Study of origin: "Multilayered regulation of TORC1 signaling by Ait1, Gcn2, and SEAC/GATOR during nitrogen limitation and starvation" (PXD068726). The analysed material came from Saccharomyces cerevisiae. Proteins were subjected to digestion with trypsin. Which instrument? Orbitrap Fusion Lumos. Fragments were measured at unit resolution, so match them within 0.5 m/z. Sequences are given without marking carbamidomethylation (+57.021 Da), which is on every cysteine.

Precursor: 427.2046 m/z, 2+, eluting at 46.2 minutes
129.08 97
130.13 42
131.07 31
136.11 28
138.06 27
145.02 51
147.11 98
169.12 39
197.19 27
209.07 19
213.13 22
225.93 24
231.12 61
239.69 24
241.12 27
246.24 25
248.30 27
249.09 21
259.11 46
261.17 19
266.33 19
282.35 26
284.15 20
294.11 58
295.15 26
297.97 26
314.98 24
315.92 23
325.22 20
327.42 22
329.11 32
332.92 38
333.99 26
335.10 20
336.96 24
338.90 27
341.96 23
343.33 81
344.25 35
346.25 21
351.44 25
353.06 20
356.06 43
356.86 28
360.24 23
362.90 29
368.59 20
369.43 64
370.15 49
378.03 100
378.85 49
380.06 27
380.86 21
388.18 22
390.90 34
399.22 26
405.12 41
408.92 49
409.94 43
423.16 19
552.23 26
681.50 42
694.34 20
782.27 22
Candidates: unknown